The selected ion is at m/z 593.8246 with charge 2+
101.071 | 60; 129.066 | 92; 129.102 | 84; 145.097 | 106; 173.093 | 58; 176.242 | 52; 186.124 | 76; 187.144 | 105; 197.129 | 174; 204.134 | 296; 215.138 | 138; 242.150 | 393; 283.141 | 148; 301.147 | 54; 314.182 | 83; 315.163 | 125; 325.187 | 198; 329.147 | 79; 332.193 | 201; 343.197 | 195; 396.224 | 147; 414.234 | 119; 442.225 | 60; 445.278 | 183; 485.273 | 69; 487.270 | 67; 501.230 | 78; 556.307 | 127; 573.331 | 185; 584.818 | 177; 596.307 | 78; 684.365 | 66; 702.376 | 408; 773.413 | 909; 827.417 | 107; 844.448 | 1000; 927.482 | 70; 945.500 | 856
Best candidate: GALTAAEQLQGK (99%)
Modifications: none
Matched intensity: 94%
Backbone bonds with an ion: 9 of 11
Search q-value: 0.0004
Species: Eubacterium maltosivorans
Order not fixed by the main ion series: G1-A2, G11-K12
Ions assigned:
y2	204.13
y3	332.19
y4	445.28
y5	573.33
y6	702.38
y7	773.41
y8	844.45
y9	945.50
b2	129.07
b3	242.15
b4	343.20
b5	414.23
b6	485.27
y1-H2O	129.10
y2-H2O	186.12
y3-H2O	314.18
y3-NH3	315.16
y5-NH3	556.31
y6-H2O	684.37
y8-NH3	827.42
y9-H2O	927.48
b4-H2O	325.19
b5-H2O	396.22
b7-H2O	596.31
a2	101.07
prec-H2O++	584.82
internal TA-CO	145.10
internal TA	173.09
internal LT-CO	187.14
internal LT-H2O	197.13
internal LT	215.14
internal AEQ	329.15

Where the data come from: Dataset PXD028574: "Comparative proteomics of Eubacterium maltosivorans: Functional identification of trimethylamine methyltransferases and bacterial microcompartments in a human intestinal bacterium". Organism: Eubacterium maltosivorans. Sample details: material: cells; medium: basal medium with 2.5 g/L peptone and 2.5 g/L yeast extract; time: late exponential phase. The proteins were cleaved with trypsin. Data were collected with HCD fragmentation on Orbitrap Exploris 480.